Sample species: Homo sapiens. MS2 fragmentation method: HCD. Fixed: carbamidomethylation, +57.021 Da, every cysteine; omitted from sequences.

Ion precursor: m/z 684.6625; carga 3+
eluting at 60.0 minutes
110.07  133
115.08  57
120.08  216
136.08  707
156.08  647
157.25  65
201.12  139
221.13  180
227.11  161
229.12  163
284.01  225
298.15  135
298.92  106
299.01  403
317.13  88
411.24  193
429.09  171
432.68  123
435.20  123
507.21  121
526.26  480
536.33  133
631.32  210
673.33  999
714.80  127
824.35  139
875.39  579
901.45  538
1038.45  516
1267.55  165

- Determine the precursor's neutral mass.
  The m/z less the proton mass (1.00728), all multiplied by 3, is 2050.966 Da.

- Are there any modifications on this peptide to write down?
  Modifications to report: none.

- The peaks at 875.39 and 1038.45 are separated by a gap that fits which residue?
  The difference is 163.06, which corresponds to tyrosine (Y), residue mass 163.06.

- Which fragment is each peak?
  - y1, 156.08
- y2, 227.11
- y3, 298.15
- y4, 411.24
- y5, 526.26
- y6, 673.33
- y8, 901.45
- b3, 435.20
- b5, 631.32
- b7, 875.39
- b8, 1038.45
- int VE-CO, 201.12
- int VE, 229.12
- int VEDY, 507.21
- imm(H), 110.07
- imm(F), 120.08
- imm(Y), 136.08

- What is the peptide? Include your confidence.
  DRYPVEDYLDLFDLAAH (confidence 0.99)

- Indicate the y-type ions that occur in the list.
  y1, y2, y3, y4, y5, y6 and y8.

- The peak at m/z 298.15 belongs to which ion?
  The annotation at m/z 298.15 is y3, which stands for the last 3 residues (AAH), charge 1+.

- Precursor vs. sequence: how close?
  A theoretical m/z of 684.6618 puts the error at +1.0 ppm.